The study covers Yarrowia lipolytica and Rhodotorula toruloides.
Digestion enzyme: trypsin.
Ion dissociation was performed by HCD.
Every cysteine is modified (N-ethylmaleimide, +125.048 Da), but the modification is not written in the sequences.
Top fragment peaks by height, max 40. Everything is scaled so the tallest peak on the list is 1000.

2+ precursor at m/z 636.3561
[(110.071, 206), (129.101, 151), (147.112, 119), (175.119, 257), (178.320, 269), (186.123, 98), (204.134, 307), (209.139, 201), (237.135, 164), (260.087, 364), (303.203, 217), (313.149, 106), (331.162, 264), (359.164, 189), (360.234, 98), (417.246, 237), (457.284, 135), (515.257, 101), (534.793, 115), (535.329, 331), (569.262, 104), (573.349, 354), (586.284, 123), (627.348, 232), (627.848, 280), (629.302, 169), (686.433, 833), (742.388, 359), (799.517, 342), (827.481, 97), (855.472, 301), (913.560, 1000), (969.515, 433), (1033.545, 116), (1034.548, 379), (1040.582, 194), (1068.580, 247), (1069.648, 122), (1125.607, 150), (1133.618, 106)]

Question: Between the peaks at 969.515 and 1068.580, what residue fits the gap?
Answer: Measured gap 99.065 versus residue mass 99.068: a match to valine (V).

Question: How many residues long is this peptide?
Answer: Residue count: 12.

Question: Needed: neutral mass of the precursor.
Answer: It is 1270.698 Da, since (m/z − 1.00728) × 2 gives that value.

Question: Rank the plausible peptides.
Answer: RSDGVNIINVGK (confidence 0.99)

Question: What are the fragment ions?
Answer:
| m/z | ion |
|---|---|
| 147.112 | y(1) |
| 204.134 | y(2) |
| 303.203 | y(3) |
| 417.246 | y(4) |
| 913.560 | y(9) |
| 457.284 | y(9)^2 |
| 359.164 | b(3) |
| 515.257 | b(5) |
| 629.302 | b(6) |
| 742.388 | b(7) |
| 855.472 | b(8) |
| 969.515 | b(9) |
| 1068.580 | b(10) |
| 534.793 | b(10)^2 |
| 1125.607 | b(11) |
| 129.101 | y(1)-18 |
| 186.123 | y(2)-18 |
| 1040.582 | a(10) |
| 627.348 | p-18^2 |
| 627.848 | p-17^2 |
| 260.087 | int(SDG) |

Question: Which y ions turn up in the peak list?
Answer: y1, y2, y3, y4 and y9.

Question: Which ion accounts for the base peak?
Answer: m/z 913.560, ion y(9), the last 9 residues (GVNIINVGK), charge 1+.

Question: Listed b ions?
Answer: b3, b5, b6, b7, b8, b9, b10 and b11.

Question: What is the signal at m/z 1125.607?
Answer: Ion: b(11). m/z: 1125.607. Corresponds to the first 11 residues (RSDGVNIINVG), charge 1+.